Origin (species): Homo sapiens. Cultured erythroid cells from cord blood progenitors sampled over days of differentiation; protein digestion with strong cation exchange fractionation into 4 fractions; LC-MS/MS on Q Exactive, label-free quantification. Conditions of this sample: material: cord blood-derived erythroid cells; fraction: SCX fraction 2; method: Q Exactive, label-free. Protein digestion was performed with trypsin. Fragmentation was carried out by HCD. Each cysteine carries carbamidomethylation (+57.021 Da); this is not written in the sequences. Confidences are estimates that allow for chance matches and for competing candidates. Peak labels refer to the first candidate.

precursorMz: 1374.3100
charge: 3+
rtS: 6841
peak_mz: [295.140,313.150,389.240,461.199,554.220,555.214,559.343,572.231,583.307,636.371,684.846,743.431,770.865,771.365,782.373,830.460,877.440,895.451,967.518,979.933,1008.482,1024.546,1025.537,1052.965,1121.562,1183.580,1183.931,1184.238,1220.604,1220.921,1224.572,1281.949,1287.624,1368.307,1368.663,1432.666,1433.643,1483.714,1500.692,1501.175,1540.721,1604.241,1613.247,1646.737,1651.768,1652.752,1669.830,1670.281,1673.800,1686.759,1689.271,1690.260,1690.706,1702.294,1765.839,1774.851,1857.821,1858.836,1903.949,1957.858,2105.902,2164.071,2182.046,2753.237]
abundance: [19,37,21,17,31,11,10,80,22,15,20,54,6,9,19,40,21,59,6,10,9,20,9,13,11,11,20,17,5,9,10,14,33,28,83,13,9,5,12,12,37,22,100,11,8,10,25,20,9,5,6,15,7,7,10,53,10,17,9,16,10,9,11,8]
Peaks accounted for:
389.240 y3
559.343 y5
743.431 y7
830.460 y8
967.518 y9
1024.546 y10
1368.663 y14
684.846 y14^2+
1483.714 y15
1540.721 y16
770.865 y16^2+
1957.858 y19
1052.965 y20^2+
1500.692 y28^2+
1613.247 y30^2+
1287.624 y36^3+
572.231 b6
782.373 b8
895.451 b9
1673.800 b16
1774.851 b17
1433.643 b27^2+
1689.271 b32^2+
1651.768 y17-NH3
1604.241 y30-H2O^2+
1765.839 y33-H2O^2+
554.220 b6-H2O
555.214 b6-NH3
877.440 b9-H2O
1857.821 b36-NH3^2+
1368.307 prec-NH3^3+
295.140 internal PSQ-H2O
313.150 internal PSQ
636.371 internal PSQPLL
771.365 y16^2+ isotope
Best hit: SGDPSQPLLPQHSSLETQLFCEQGDGGTEGHSPSGILEK at M+1
Confidence: 50%
Runners-up: SGDPSQPLLPQHSSLETQ[Deamidated]LFCEQGDGGTEGHSPSGILEK (30%); SGDPSQPLLPQ[Deamidated]HSSLETQLFCEQGDGGTEGHSPSGILEK (5%)
Protein's organism: Homo sapiens